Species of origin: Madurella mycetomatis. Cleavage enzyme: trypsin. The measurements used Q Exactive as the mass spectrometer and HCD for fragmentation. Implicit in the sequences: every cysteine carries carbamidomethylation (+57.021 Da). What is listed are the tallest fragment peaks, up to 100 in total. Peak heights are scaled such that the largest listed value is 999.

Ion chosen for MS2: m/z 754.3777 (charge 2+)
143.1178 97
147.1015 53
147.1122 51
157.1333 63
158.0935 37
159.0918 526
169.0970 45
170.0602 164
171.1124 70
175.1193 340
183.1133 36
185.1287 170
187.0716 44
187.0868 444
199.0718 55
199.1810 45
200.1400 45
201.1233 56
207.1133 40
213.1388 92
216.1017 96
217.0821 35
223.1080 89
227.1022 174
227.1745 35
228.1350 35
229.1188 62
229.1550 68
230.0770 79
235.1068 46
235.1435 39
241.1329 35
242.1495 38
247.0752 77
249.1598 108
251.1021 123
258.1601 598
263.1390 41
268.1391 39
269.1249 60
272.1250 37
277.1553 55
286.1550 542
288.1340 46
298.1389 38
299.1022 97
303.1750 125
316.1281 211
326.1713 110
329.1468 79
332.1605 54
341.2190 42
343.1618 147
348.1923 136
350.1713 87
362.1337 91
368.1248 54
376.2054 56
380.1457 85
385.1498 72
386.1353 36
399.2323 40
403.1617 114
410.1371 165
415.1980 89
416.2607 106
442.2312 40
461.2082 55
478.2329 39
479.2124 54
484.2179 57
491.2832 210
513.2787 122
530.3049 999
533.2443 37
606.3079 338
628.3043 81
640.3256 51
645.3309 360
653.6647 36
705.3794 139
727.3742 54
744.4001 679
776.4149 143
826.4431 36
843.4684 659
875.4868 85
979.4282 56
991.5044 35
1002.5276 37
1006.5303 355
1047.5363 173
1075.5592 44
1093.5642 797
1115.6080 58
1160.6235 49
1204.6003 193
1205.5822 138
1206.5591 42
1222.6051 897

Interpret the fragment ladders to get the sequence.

The precursor sits at m/z 754.3777 with charge 2+, so the neutral mass is 1506.741 Da.

y series (read from the C-terminus; start 19.018, water plus a proton):
y1 175.1193: +156.1015 = R
y2 303.1750: +128.0557 = Q
y3 416.2607: +113.0857 = L/I
y4 530.3049: +114.0442 = N
y5 645.3309: +115.0260 = D
y6 744.4001: +99.0692 = V
y7 843.4684: +99.0683 = V
y8 1006.5303: +163.0619 = Y
y9 1093.5642: +87.0339 = S
y10 1222.6051: +129.0409 = E
From the end of the y ladder to the whole peptide (MH+): 285.14 = perhaps E + R, or V + W (order unknown)

b ions, from the N-terminus, starting at a proton (1.007):
b2 286.1550: +285.1477 = perhaps E + R, or V + W (order unknown)
b3 415.1980: +129.0430 = E
b 1205.5822: +790.3842 = a stretch of undetermined residues
From the end of the b ladder to the whole peptide (MH+, less water): 284.16 = perhaps Q + R (order unknown)

So far the sequence reads (285.1477 Da)ESYVVDNLQR, with masses in place of the unread parts. L is written for L/I.

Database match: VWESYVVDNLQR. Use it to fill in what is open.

- VW: calculated 285.148, observed 285.1477
Its calculated mass is 1506.747 Da, and the precursor gives 1506.741.

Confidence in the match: firm
Peak identities:
- 175.12: y1
- 303.18: y2
- 416.26: y3
- 530.30: y4
- 645.33: y5
- 744.40: y6
- 843.47: y7
- 1006.53: y8
- 1093.56: y9
- 1222.61: y10
- 286.16: b2
- 415.20: b3
- 1205.58: b10
- 158.09: y1-NH3
- 399.23: y3-NH3
- 513.28: y4-NH3
- 628.30: y5-NH3
- 727.37: y6-NH3
- 826.44: y7-NH3
- 1075.56: y9-H2O
- 1204.60: y10-H2O
- 484.22: b4-H2O
- 258.16: a2
- 199.07: internal ES-H2O
- 200.14: internal NL-CO
- 217.08: internal ES
- 223.11: internal SY-CO
- 228.14: internal NL
- 230.08: internal DN
- 235.14: internal YV-CO
- 242.15: internal LQ
- 251.10: internal SY
- 263.14: internal YV
- 288.13: internal WE-CO
- 316.13: internal WE
- 329.15: internal VDN
- 332.16: internal SYV-H2O
- 343.16: internal DNL
- 350.17: internal SYV
- 362.13: internal ESY-H2O
- 380.15: internal ESY
- 385.15: internal WES-H2O
- 403.16: internal WES
- 442.23: internal VDNL
- 479.21: internal ESYV
- 159.09: imm. W